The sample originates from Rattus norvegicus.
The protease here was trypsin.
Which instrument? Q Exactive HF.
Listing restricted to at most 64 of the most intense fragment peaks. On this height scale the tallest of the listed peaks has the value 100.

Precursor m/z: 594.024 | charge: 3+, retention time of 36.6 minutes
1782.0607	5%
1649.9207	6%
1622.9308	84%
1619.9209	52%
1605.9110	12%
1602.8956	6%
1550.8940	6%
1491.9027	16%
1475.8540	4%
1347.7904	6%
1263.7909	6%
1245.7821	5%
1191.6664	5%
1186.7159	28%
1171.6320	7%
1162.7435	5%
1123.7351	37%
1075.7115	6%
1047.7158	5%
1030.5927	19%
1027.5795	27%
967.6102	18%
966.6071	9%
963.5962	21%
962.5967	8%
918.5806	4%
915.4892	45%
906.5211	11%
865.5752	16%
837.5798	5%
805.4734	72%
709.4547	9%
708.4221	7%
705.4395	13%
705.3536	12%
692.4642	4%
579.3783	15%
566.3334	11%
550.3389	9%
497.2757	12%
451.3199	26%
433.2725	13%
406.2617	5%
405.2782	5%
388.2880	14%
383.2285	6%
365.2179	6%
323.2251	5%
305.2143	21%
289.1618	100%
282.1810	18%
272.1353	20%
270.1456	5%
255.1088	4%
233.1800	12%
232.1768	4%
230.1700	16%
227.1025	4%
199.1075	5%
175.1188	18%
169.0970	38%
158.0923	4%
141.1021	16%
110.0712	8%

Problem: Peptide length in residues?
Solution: 10 residues.

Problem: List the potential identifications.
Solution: {"(+304.21)-QK(+304.21)PISTLDNR": "very high, 99%"}

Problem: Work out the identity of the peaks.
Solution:
y1	175.1188
y2	289.1618
y6	705.3536
y8	915.4892
y9	1347.7904
b1	433.2725
b2	865.5752
b4	1075.7115
b5	1162.7435
b6	1263.7909
b8	1491.9027
y1-NH3	158.0923
y2-NH3	272.1353
b6-H2O	1245.7821
a1	405.2782
a2	837.5798
a4	1047.7158
tag ion	305.2143

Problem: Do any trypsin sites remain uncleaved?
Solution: Count: 0.

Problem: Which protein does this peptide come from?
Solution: DnaJ homolog subfamily A member 1 (Dnaja1, P63036), residues 274 to 283; the same sequence is also encoded elsewhere (other genes: 1).

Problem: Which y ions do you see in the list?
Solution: y1, y2, y6, y8 and y9.